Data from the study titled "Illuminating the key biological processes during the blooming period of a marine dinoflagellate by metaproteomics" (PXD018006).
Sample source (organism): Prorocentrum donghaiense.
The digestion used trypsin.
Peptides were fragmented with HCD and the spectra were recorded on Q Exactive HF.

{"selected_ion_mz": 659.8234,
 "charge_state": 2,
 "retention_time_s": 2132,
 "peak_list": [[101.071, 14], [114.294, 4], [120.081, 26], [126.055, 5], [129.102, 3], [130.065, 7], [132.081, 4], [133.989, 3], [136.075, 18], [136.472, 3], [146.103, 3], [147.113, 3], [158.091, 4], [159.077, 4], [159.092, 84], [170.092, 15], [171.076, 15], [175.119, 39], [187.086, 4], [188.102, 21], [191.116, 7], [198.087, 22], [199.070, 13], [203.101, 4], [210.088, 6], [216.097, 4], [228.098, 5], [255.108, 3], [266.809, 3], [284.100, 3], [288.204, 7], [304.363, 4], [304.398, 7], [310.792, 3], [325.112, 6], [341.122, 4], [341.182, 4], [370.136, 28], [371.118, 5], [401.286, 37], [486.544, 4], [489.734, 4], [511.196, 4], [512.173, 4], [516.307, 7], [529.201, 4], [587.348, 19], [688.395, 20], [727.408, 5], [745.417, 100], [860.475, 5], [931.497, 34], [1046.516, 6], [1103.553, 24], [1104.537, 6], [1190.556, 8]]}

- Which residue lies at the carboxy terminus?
  Arginine, R.

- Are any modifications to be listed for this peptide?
  No reportable modification.

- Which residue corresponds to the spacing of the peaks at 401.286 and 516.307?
  The distance between the peaks is 115.021, which fits the residue mass of aspartate (D), 115.027.

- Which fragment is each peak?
  101.071 a1, 158.091 y1-NH3, 159.077 int GT, 159.092 Imm-W, 175.119 y1, 188.102 a2, 198.087 b2-H2O, 199.070 b2-NH3, 216.097 b2, 255.108 b3-H2O, 288.204 y2, 370.136 b4-H2O, 371.118 b4-NH3, 401.286 y3, 516.307 y4, 587.348 y5, 688.395 y6, 727.408 y7-H2O, 745.417 y7, 931.497 y8, 1046.516 y9, 1103.553 y10

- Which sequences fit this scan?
  QSGDWGTADLIR (prob. 99%)

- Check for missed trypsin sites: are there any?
  There are none.